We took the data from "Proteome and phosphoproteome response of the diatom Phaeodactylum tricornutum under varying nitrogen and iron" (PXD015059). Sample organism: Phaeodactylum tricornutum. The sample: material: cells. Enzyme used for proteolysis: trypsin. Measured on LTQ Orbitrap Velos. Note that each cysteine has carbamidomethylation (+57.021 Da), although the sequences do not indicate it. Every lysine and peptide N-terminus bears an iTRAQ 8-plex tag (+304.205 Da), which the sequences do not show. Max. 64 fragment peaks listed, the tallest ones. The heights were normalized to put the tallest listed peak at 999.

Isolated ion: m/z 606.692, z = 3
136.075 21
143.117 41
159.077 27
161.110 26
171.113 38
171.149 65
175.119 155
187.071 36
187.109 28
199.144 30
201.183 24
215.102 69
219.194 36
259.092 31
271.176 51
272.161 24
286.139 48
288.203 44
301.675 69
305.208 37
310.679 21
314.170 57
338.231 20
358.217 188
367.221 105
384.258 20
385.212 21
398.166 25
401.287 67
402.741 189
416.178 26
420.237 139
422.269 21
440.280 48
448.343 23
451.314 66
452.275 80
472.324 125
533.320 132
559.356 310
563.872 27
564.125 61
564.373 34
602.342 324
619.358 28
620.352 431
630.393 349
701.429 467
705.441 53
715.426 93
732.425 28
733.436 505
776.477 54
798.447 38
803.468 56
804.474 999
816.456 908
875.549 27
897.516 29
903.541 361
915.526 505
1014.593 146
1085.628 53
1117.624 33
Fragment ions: 175.119: y1, 288.203: y2, 401.287: y3, 472.324: y4, 559.356: y5, 630.393: y6, 701.429: y7, 816.456: y8, 915.526: y9, 1014.593: y10, 1085.628: y11, 420.237: b1, 533.320: b2, 620.352: b3, 733.436: b4, 804.474: b5, 903.541: b6, 271.176: y2-NH3, 384.258: y3-NH3, 798.447: y8-H2O, 897.516: y9-H2O, 602.342: b3-H2O, 715.426: b4-H2O, 705.441: a4, 776.477: a5, 875.549: a6, 143.117: int. AV-CO, 159.077: int. AS, 171.113: int. AV, 171.149: int. VV-CO, 187.071: int. DA, 187.109: int. VD-CO, 199.144: int. VV, 215.102: int. VD, 272.161: int. SLA, 286.139: int. VDA, 314.170: int. VVD
Peptide call: DLSLAVVDAASAIIR
Assignment confidence: very high
Calculated monoisotopic mass: 1817.0565 Da; Matched intensity: 84%; Cleavages seen: 14 of 14; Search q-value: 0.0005; From protein: UBA domain-containing protein (PHATRDRAFT_45629, B7FYB9); Organism: Phaeodactylum tricornutum; Stretches of unproven order: none